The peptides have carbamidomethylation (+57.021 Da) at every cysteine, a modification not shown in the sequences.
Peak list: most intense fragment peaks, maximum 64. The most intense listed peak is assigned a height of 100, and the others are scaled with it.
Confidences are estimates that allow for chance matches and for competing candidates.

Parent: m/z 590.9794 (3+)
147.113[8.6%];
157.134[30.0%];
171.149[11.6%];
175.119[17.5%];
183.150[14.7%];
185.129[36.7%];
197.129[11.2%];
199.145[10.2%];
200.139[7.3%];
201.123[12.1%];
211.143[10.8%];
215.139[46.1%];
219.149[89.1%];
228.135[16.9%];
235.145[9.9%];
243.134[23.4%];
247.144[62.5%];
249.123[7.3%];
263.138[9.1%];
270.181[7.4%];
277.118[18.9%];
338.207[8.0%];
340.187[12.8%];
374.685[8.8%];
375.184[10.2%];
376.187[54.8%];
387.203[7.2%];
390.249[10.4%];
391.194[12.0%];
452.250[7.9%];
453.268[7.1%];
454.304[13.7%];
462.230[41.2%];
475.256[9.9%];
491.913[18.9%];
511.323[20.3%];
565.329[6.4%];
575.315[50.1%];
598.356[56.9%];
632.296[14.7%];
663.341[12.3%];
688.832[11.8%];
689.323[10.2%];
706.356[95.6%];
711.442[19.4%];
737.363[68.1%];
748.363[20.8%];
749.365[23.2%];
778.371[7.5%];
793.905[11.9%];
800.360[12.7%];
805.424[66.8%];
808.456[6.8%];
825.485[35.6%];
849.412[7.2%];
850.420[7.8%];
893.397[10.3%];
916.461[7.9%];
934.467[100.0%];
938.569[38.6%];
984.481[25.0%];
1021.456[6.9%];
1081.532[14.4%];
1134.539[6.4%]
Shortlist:
1. ALLPLELQDDGTDSRK | 99%
Formula: C75H127N21O28
Theoretical neutral mass: 1769.9159 Da
Share of listed intensity explained: 17%
From protein: Vacuolar protein sorting-associated protein 72 homolog (VPS72, Q5E9F6)
Location: 116-131
Organism: Bos taurus
Measured neutral mass: 1769.916 Da
Order taken from the database: A1-L2, G11-D13, S14-R15
Explained peaks:
| m/z | ion |
|---|---|
| 147.11 | y_1 |
| 157.13 | a_2 |
| 185.13 | b_2 |
| 390.25 | y_3 |
| 491.91 | y_13+++ |
| 632.30 | y_11++ |
| 663.34 | y_6 |
| 688.83 | y_12++ |
| 737.36 | y_13++ |
| 778.37 | y_7 |
| 793.91 | y_14++ |
| 893.40 | y_8 |
| 1021.46 | y_9 |
| 1134.54 | y_10 |
Probable second peptide in the scan: VFEVMLATDR (2+, m/z 590.80): y_1 175.12, b_2 247.14, b_3 376.19, y_3 391.19, y_4 462.23, b_4 475.26, y_5 575.32, y_6 706.36, y_7 805.42, y_8 934.47, y_9 1081.53

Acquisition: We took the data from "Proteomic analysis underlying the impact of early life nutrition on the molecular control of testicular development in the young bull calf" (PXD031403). Organism(s): Bos taurus. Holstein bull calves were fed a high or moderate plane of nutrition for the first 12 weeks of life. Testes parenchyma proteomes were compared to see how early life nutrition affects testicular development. Recorded for this sample: material: testes parenchyma. Digestion protease: trypsin. These are HCD spectra acquired on Q Exactive.